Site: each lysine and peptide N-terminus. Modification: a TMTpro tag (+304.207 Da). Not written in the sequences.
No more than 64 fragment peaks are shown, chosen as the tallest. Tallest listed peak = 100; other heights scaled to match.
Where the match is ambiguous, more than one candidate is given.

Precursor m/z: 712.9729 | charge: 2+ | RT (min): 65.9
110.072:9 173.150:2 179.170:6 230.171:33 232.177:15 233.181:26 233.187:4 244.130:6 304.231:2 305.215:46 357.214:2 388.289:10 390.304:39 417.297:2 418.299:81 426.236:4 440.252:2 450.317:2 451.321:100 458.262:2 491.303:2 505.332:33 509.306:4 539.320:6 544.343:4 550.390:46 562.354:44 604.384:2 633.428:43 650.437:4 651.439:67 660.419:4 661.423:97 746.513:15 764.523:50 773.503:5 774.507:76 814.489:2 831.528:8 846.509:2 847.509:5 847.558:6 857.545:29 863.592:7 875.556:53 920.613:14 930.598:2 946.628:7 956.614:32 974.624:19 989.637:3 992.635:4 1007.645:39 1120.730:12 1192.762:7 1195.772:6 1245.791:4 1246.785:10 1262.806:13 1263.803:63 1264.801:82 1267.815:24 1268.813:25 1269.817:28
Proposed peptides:
#1 LSGVLTVK (0.99)
Monoisotopic mass: 1423.9259 Da
Matched intensity: 68%
Bond coverage: 7 of 7
Protein: Titin (Ttn, A2ASS6)
Location: 19996-20003
Peaks accounted for:
| m/z | ion |
|---|---|
| 451.321 | y1 |
| 550.390 | y2 |
| 651.439 | y3 |
| 764.523 | y4 |
| 863.592 | y5 |
| 920.613 | y6 |
| 1007.645 | y7 |
| 418.299 | b1 |
| 505.332 | b2 |
| 562.354 | b3 |
| 661.423 | b4 |
| 774.507 | b5 |
| 875.556 | b6 |
| 974.624 | b7 |
| 633.428 | y3-H2O |
| 746.513 | y4-H2O |
| 989.637 | y7-H2O |
| 544.343 | b3-H2O |
| 857.545 | b6-H2O |
| 956.614 | b7-H2O |
| 390.304 | a1 |
| 847.558 | a6 |
| 946.628 | a7 |
| 244.130 | internal SGV |
| 357.214 | internal SGVL |
| 305.215 | cleaved tag |

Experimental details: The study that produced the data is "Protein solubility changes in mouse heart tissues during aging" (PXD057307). The sample is from Mus musculus. The digesting enzyme was trypsin. Instrument: Q Exactive HF, HCD.